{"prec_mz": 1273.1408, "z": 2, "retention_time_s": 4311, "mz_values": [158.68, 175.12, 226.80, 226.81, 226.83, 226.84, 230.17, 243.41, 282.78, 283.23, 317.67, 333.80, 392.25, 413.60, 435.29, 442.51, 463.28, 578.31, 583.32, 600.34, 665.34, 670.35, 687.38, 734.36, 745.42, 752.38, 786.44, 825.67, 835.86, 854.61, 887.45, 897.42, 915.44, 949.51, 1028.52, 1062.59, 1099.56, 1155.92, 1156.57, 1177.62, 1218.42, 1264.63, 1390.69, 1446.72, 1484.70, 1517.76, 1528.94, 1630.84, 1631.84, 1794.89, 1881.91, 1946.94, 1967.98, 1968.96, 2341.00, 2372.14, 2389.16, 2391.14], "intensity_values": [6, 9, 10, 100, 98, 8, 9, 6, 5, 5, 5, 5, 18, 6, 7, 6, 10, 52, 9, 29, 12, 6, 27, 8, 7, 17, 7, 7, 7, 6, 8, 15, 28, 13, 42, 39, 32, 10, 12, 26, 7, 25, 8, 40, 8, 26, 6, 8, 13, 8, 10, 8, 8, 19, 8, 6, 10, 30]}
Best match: [TMTpro]-SADSSYLAGPDDIYVSPSQIR - 0.99
Chemical formula: C105[13C]7H174N26[15N]2O39
Calculated monoisotopic mass: 2544.2669 Da
Precursor error: +0.1 ppm
Intensity explained: 56%
Bond coverage: 16 of 20
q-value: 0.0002
Interpreted peaks: 175.12 is y1, 392.25 is b1, 435.29 is a2, 463.28 is b2, 578.31 is b3, 583.32 is y5-NH3, 600.34 is y5, 665.34 is b4, 670.35 is y6-NH3, 687.38 is y6, 734.36 is b5-H2O, 752.38 is b5, 786.44 is y7, 887.45 is a6, 897.42 is b6-H2O, 915.44 is b6, 949.51 is y8, 1028.52 is b7, 1062.59 is y9, 1099.56 is b8, 1156.57 is b9, 1177.62 is y10, 1264.63 is parent-NH3++, 1446.72 is y13, 1517.76 is y14, 1630.84 is y15, 1631.84 is y15 isotope, 1967.98 is y18

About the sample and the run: The proteins had been digested by trypsin. Mass spectrometer: Orbitrap Fusion Lumos.